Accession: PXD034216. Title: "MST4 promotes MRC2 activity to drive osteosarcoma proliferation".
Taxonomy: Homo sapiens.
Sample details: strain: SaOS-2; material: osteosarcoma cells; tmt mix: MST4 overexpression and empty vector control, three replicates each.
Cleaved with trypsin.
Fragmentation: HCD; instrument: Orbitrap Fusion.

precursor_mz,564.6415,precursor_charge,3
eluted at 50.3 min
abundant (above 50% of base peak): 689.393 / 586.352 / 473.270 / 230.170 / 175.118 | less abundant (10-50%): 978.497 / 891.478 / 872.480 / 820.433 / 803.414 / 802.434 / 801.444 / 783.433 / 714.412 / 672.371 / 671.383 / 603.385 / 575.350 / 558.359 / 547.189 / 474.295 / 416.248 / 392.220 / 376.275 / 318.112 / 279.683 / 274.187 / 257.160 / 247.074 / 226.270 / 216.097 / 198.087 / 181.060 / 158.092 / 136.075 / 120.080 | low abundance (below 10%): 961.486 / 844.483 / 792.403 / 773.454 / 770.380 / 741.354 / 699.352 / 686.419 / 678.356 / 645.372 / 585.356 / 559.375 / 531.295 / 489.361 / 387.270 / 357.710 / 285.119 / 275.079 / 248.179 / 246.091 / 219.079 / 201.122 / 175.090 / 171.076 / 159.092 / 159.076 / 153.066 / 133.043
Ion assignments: y_1 +R (175.118), y_2 +V (274.187), y_3 +I (387.270), y_5 +TS (575.350), y_6 +N (689.393), y_7 +M (820.433), y_9 +SA (978.497), b_1 +(+229.16)-W (416.248), b_2 +G (473.270), b_3 +I (586.352), b_4 +Q (714.412), b_5 +S (801.444), b_6 +A (872.480), y_1-NH3 (158.092), y_2-NH3 (257.160), y_6-H2O (671.383), y_6-NH3 (672.371), y_7-NH3 (803.414), b_5-H2O (783.433), a_3 (558.359), a_4 (686.419), a_6 (844.483), internal SA (159.076), internal QS-H2O (198.087), internal SI (201.122), internal QS (216.097), internal MN (246.091), imm. W (159.092), tag ion (230.170)
Matches: {"(+229.16)-WGIQSAMNTSIVR": "firm, 99%"}
Mods: a TMT 6/10/11-plex tag on the N-terminus | Formula: C71[13C]4H123N20[15N]O21S | Mass error: -0.1 ppm | From protein: DnaJ homolog subfamily C member 11 (DNAJC11, Q9NVH1) | Protein's organism: Homo sapiens | Residues the ladder does not order: T9-S10